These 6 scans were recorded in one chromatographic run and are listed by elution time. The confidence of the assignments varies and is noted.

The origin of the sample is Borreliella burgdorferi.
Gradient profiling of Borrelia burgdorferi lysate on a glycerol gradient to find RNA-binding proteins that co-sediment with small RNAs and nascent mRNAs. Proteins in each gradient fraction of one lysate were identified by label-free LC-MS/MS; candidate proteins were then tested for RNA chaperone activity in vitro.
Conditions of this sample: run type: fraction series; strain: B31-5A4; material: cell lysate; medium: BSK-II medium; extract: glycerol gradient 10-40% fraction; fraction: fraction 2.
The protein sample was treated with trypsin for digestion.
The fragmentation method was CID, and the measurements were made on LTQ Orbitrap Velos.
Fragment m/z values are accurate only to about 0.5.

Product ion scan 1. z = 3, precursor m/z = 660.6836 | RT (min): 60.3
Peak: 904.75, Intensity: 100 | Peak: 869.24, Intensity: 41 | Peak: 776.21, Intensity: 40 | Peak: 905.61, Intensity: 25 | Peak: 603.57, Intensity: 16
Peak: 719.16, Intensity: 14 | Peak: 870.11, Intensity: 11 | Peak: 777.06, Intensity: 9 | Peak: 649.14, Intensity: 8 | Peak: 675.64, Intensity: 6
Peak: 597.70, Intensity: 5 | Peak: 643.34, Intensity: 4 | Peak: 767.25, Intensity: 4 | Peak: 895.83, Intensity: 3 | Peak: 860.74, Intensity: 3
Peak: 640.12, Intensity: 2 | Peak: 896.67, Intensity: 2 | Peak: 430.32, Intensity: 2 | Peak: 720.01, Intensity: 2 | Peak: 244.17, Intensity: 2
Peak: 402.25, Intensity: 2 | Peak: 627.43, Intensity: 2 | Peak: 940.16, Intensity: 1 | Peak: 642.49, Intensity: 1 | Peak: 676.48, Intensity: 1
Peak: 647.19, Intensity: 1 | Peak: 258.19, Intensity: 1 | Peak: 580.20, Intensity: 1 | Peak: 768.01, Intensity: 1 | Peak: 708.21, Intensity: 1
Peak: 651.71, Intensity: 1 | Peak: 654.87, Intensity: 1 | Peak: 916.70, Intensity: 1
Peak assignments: y17++ 904.75; y16++ 869.24; y15++ 776.21; y17+++ 603.57; y14++ 719.16; y13++ 675.64; b4+ 430.32
Possible peptides:
- TAAWNSGTSTLTITVNSKK - 0.90
Chemical formula: C85H142N24O30
Mass error: -1.7 ppm

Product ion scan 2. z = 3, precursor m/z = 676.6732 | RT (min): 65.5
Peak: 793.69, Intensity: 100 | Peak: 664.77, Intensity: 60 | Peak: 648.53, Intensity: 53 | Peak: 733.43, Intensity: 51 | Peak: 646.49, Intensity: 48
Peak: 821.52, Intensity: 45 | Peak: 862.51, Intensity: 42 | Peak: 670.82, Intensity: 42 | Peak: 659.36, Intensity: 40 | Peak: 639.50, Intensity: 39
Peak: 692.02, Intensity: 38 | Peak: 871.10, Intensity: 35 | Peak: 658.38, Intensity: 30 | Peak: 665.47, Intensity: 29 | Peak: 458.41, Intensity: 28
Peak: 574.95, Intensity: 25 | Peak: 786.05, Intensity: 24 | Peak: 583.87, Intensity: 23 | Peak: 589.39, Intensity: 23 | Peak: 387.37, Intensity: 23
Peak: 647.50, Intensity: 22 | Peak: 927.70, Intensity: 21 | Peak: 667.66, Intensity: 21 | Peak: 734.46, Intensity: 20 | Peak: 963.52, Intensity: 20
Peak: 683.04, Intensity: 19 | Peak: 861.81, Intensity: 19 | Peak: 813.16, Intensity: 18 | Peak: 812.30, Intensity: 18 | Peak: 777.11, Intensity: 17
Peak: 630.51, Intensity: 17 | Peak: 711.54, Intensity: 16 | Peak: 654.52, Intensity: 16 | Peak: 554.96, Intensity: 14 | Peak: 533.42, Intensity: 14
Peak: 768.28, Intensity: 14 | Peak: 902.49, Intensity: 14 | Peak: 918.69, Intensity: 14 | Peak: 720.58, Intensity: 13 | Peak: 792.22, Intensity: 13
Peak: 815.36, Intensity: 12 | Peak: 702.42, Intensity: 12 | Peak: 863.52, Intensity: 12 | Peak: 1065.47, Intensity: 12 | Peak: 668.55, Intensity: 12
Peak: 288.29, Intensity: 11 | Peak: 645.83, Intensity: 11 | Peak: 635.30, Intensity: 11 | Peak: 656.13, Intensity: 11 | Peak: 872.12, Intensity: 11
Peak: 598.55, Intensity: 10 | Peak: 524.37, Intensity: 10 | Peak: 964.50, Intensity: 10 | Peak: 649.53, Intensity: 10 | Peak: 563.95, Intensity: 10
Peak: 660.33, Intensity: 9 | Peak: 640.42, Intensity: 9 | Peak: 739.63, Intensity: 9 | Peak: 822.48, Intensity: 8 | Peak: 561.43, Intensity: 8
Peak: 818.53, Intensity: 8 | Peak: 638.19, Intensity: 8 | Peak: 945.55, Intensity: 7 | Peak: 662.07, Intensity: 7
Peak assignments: b11++ 648.53; y7+ 733.43; y6+ 646.49; b15++ 821.52; y8+ 862.51; precursor-H2O+++ 670.82; b12++ 692.02; b16++ 871.10; y4+ 458.41; b10-H2O++ 574.95; b14++ 786.05; b10++ 583.87; y5+ 589.39; y3+ 387.37; y6+ iso1 647.50; b17++ 927.70; y7+ iso1 734.46; y9+ 963.52; b12-H2O++ 683.04; b13-H2O++ 711.54; b9++ 533.42; b8+ 902.49; b17-H2O++ 918.69; b13++ 720.58; b6+ 702.42; y8+ iso1 863.52; y2+ 288.29; y9+ iso1 964.50; y10++ 563.95; y9-H2O+ 945.55
Possible peptides:
- LTRDSELSYTESGMAVLR - 0.99
Chemical formula: C85H142N24O31S
Mass error: -0.8 ppm

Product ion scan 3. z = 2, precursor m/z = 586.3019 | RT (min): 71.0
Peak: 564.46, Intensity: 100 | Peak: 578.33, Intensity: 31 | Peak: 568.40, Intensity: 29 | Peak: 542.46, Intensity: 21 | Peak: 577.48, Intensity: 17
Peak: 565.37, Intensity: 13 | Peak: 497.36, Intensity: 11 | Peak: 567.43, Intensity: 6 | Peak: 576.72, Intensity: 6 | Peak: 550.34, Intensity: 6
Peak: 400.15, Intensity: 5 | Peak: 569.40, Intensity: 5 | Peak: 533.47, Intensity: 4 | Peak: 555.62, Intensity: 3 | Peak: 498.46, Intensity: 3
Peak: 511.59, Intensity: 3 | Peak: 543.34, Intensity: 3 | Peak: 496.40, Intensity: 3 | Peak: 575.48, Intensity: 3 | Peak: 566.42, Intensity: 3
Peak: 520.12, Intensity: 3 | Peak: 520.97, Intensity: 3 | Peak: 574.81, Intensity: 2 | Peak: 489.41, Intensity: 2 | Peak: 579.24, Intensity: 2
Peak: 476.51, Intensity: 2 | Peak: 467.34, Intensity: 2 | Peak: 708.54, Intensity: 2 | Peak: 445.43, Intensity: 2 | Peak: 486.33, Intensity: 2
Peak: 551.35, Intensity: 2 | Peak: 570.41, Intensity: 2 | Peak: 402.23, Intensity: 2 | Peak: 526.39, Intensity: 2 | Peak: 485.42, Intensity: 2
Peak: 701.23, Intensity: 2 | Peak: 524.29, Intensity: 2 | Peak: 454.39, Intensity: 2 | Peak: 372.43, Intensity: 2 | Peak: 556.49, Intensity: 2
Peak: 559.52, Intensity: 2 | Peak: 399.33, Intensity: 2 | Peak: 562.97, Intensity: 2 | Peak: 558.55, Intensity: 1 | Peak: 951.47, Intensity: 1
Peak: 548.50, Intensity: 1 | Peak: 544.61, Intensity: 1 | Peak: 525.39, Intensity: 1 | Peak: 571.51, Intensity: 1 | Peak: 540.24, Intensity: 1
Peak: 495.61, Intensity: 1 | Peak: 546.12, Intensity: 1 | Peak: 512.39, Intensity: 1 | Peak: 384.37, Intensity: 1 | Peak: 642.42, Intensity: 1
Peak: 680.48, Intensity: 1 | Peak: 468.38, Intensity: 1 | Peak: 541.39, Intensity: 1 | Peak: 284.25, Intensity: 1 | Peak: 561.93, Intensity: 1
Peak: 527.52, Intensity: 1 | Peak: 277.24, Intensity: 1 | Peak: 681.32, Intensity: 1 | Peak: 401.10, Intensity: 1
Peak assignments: none
Possible peptides: unidentified

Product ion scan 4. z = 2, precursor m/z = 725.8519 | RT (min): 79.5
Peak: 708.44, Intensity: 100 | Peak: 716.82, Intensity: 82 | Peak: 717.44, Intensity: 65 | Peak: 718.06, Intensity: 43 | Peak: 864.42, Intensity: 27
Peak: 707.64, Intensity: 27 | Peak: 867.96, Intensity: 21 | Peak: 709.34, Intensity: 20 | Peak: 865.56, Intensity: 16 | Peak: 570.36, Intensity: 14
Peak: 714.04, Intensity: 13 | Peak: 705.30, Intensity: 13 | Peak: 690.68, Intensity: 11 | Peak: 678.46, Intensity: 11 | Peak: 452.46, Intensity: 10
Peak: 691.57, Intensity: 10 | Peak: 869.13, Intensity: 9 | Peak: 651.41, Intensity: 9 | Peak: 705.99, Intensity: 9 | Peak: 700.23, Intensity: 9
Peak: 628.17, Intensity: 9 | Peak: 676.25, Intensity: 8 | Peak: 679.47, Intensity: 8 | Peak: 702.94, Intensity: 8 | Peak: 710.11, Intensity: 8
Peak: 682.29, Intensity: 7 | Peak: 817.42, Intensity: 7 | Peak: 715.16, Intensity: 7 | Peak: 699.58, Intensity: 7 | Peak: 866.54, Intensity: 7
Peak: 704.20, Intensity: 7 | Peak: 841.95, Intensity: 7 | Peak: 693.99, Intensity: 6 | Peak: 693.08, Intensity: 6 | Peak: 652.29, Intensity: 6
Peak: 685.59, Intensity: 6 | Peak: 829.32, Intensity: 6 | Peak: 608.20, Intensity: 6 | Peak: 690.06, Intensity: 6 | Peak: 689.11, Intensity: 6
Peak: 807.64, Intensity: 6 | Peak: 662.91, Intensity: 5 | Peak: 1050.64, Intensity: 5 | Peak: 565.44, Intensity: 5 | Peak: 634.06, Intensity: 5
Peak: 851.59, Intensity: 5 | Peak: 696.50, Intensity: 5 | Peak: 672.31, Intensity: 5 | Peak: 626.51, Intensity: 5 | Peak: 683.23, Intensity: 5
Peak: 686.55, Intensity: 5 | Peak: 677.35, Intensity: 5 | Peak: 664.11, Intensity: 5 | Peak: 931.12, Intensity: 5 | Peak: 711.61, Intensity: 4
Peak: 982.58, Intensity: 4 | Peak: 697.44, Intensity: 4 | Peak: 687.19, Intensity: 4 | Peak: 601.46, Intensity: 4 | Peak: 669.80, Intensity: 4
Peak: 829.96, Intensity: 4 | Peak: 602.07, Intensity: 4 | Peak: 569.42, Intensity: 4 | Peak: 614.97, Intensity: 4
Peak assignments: precursor-H2O++ 716.82; y8+ 864.42; y8+ iso1 865.56; b5-NH3+ 570.36; y6+ 678.46; y4+ 452.46; y9+ 1050.64; y5+ 565.44; b9-NH3+ 982.58; b5-H2O+ 569.42
Possible peptides:
- QGTNWGELLSSMK - 0.80

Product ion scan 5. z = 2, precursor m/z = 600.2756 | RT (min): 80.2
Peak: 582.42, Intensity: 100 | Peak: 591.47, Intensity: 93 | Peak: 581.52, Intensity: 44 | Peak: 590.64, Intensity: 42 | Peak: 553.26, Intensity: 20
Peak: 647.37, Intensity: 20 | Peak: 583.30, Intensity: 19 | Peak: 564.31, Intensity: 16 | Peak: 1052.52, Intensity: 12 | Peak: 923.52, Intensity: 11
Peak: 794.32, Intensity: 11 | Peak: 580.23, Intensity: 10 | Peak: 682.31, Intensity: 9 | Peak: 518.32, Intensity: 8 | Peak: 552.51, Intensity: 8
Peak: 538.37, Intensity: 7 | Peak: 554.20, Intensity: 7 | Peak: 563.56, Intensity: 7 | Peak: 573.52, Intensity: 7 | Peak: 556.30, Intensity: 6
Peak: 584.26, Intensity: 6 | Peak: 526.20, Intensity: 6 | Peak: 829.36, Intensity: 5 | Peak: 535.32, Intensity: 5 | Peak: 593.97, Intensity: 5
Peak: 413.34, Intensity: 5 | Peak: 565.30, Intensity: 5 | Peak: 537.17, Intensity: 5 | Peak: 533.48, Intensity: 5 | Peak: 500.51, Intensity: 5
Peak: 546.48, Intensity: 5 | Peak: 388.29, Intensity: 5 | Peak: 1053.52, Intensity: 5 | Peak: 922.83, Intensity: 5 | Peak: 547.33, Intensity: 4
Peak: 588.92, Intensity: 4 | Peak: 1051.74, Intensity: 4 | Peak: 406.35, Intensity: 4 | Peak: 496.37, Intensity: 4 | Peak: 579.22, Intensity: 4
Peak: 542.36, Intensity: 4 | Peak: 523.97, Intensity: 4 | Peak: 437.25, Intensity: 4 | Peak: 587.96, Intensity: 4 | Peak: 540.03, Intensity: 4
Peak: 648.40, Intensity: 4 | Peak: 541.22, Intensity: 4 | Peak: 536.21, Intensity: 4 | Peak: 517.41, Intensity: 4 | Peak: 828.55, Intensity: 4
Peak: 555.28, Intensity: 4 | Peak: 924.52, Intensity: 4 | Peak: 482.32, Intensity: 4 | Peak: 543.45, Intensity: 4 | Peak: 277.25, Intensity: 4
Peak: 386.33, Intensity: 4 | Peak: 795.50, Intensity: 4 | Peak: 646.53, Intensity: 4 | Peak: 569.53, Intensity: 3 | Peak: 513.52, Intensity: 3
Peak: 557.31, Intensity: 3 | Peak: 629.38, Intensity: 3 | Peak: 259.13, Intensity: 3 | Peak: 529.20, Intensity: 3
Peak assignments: precursor-H2O++ 591.47; y4+ 553.26; b6+ 647.37; b9+ 1052.52; b8+ 923.52; b7+ 794.32; y5+ 682.31; b5+ 518.32; y4+ iso1 554.20; y6+ 829.36; y4-H2O+ 535.32; b9+ iso1 1053.52; b6+ iso1 648.40; b8+ iso1 924.52; y2+ 277.25; b7+ iso1 795.50; b6-H2O+ 629.38; y2-H2O+ 259.13
Possible peptides:
- IGLSFEFEEE - 0.95
Chemical formula: C55H78N10O20
Mass error: -2.3 ppm

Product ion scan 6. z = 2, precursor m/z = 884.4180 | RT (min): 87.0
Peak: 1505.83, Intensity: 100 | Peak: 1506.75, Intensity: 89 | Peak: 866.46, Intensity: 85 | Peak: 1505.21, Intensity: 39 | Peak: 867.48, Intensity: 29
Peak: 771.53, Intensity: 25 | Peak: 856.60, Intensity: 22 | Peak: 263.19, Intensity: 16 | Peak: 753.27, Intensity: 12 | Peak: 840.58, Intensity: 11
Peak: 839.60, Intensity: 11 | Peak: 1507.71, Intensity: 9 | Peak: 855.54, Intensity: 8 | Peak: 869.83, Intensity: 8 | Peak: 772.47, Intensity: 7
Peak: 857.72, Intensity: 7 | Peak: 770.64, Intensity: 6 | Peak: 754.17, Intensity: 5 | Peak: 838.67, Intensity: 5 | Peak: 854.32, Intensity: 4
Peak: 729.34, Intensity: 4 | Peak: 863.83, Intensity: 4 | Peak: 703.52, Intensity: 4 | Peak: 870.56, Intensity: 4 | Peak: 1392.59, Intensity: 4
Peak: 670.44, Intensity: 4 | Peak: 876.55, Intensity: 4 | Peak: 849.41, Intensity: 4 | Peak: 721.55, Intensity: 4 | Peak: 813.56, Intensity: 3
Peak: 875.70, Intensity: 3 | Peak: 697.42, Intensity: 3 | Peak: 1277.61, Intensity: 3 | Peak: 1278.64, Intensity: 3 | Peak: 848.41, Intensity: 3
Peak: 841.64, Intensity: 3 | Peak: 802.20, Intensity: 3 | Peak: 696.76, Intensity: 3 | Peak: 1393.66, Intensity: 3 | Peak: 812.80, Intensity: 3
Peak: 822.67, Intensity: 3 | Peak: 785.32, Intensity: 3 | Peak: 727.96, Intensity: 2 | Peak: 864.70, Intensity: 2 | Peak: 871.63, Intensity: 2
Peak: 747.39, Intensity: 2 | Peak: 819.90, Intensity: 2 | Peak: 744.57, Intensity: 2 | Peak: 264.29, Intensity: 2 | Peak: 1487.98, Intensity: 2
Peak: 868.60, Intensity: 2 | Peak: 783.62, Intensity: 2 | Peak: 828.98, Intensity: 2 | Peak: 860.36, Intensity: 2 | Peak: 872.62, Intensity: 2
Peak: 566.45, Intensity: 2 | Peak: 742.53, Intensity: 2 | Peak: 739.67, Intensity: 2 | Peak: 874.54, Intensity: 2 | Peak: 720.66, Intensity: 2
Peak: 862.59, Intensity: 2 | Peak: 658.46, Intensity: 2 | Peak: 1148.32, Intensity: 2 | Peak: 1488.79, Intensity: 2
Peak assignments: b13+ 1505.83; b13+ iso1 1506.75; y2+ 263.19; b13++ 753.27; y7+ 854.32; b12+ 1392.59; b11+ 1277.61; b11+ iso1 1278.64; b12+ iso1 1393.66
Possible peptides:
- DIDIVDDKFSEDIPF - 0.50